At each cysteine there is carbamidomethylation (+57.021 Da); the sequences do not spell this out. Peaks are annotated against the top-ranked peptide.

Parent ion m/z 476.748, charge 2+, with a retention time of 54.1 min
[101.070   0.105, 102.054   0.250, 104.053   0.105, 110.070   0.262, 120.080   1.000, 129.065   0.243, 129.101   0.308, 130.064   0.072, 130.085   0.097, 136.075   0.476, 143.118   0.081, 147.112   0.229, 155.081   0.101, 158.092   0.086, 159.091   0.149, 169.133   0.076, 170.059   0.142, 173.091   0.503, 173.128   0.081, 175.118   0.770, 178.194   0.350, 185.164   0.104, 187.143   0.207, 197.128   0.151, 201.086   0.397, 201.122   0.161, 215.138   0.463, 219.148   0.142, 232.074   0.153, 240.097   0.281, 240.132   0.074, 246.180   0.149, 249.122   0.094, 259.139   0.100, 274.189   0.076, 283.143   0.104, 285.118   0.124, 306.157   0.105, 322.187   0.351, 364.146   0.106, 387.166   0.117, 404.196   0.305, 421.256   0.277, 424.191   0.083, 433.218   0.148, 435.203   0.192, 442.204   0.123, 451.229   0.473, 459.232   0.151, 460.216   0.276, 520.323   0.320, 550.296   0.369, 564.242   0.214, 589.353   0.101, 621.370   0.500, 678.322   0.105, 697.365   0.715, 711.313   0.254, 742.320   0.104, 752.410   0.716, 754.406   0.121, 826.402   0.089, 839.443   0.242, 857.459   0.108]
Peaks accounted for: y1 +R (175.118) | y2 +V (274.189) | y3 +F (421.256) | y4 +V (520.323) | y5 +T (621.370) | y6 +M (752.410) | b2 +AE (201.086) | y1-NH3 (158.092) | a2 (173.091) | immonium E (102.054) | immonium M (104.053) | immonium F (120.080)
Call: AEMTVFVR
Certainty: 99%
PTMs: none | Share of listed intensity explained: 33% | Backbone bonds with an ion: 6 of 7 | From protein: Heme-binding protein 2 (HEBP2, Q9Y5Z4) | Position in protein: 133-140 | Precursor neutral mass: 951.481 Da | Stretches of unproven order: A1-E2

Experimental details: In terms of species, the sample is from Homo sapiens. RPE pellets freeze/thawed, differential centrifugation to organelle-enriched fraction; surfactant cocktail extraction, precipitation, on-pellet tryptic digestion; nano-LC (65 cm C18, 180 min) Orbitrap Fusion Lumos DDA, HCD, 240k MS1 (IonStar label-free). Enzyme used for proteolysis: trypsin. Mass spectrometer used: Orbitrap Fusion Lumos.